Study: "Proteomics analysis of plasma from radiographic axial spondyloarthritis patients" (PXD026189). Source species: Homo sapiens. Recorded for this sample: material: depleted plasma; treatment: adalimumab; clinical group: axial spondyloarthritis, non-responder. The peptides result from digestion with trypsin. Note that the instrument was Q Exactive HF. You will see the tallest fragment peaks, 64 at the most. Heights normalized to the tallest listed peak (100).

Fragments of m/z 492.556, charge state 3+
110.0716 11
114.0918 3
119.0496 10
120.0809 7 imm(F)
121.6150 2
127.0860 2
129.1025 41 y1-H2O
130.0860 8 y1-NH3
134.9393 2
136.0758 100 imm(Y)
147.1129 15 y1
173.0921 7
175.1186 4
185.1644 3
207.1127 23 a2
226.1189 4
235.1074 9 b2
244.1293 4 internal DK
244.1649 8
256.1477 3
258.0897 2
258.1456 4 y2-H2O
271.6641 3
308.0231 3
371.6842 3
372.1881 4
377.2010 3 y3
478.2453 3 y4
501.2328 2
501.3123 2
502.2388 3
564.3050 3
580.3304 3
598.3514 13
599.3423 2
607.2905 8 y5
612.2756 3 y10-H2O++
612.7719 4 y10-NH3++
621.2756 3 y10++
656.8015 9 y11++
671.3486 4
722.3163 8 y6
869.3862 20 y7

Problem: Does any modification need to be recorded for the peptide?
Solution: Yes, record deamidation on N7.

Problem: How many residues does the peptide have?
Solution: It contains 12 residues.

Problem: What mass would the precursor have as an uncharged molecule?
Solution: 1474.646 Da [(m/z − 1.00728) × 3].

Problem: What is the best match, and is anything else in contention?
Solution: YAEDKFN(deam)ETTEK
Chance of being right: 99%

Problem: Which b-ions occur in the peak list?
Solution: b2.

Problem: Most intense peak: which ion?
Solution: At m/z 136.0758 the ion is imm(Y), which denotes the immonium ion of tyrosine.